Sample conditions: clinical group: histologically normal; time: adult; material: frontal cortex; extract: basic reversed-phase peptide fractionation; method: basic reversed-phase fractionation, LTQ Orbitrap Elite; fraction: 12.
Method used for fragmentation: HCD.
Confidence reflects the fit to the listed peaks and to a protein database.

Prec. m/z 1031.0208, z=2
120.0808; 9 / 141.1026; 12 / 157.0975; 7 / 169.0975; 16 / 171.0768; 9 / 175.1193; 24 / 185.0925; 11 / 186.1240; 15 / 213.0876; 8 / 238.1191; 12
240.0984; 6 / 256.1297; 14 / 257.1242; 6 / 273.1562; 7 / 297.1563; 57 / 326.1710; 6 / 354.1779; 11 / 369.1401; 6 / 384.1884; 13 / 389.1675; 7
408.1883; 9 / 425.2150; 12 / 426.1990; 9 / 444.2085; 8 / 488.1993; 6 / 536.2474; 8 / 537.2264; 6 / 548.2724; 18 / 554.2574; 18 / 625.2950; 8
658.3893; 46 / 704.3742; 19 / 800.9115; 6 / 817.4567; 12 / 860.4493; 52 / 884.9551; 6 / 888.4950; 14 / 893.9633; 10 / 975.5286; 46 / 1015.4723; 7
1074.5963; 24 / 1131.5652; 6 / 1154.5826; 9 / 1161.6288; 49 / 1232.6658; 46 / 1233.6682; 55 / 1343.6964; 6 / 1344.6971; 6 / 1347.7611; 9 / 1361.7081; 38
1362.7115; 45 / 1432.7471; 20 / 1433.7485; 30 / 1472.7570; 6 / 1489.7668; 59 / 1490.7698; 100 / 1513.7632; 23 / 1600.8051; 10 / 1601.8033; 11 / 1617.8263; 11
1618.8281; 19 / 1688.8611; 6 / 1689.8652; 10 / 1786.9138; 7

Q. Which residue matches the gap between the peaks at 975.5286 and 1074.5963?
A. Peak-to-peak difference 99.0677; matches valine (V), residue mass 99.0684.

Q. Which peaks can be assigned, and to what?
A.
548.2724: y5
704.3742: y6 +R
817.4567: y7 +L
888.4950: y8 +A
975.5286: y9 +S
1074.5963: y10 +V
1161.6288: y11 +S
1232.6658: y12 +A
1361.7081: y13 +E
1432.7471: y14 +A
1489.7668: y15 +G
1617.8263: y16 +Q
1688.8611: y17 +A
444.2085: b5
1513.7632: b16
1343.6964: y13-18
1600.8051: y16-17
884.9551: y18-17^2+
171.0768: b2-18
426.1990: b5-18
554.2574: b6-18
141.1026: int(PA-28)
157.0975: int(SP-28)
169.0975: int(PA)
185.0925: int(SP)
213.0876: int(PD)
238.1191: int(SPA-18)
256.1297: int(SPA)
257.1242: int(AQG)
297.1563: int(PAQ)
326.1710: int(PDL)
354.1779: int(PAQG)
384.1884: int(SPAQ)
425.2150: int(PAQGA)
120.0808: imm(F)
1233.6682: y12 isotope
1344.6971: y13-18 isotope
1362.7115: y13 isotope
1433.7485: y14 isotope
1490.7698: y15 isotope
1601.8033: y16-17 isotope
1618.8281: y16 isotope
1689.8652: y17 isotope

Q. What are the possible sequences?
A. TSSPAQGAEASVSALRPDLGF
Posterior probability: 99%

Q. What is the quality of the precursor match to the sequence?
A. Theoretical m/z = 1031.0160, thus error = +4.7 ppm.

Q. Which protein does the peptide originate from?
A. Plasmolipin (PLLP, Q9Y342), residues 12 to 32.

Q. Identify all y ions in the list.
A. y5, y6, y7, y8, y9, y10, y11, y12, y13, y14, y15, y16 and y17.

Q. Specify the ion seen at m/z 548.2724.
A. The peak at m/z 548.2724 is the ion y5, which here means the last 5 residues (PDLGF), charge 1+.